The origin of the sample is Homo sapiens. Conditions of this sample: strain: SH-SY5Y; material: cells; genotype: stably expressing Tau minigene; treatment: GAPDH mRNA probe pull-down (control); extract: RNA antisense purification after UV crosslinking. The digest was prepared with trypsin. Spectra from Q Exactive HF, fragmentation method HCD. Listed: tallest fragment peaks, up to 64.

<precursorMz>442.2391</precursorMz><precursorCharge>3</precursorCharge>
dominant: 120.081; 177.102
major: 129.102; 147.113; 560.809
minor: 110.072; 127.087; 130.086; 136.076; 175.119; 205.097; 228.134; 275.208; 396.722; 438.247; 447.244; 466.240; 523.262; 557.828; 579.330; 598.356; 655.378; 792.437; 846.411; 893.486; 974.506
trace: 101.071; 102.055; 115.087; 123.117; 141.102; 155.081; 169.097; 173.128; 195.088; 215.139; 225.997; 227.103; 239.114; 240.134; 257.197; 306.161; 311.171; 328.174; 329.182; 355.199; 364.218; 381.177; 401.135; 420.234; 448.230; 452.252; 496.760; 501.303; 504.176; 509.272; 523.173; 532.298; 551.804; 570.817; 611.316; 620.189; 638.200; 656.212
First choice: GFGGITHGPPEKK
Reliability: 0.99
Chemical formula: C60H93N17O17 | Monoisotopic mass: 1323.6935 Da | Precursor error: +1.5 ppm | Protein match: Very long-chain specific acyl-CoA dehydrogenase, mitochondrial (ACADVL, P49748) | Protein's organism: Homo sapiens | Order not shown by the fragments: G1-F2, G4-I5, P10-E11
Peak identities:
177.102: a2
120.081: Imm-F
129.102: y1-18
560.809: y11(2+)
147.113: y1
110.072: Imm-H
655.378: y6
205.097: b2
275.208: y2
598.356: y5
130.086: y1-17
792.437: y7
396.722: y7(2+)
447.244: y8(2+)
127.087: internal-GP-28
893.486: y8
228.134: internal-GGI
551.804: y11-18(2+)
532.298: y10(2+)
239.114: internal-TH
452.252: internal-PPEK
329.182: internal-GGIT
381.177: internal-GPPE
195.088: internal-HG
355.199: y10(3+)
257.197: y2-18
155.081: internal-GP
501.303: y4
102.055: Imm-E
215.139: internal-IT
227.103: internal-PE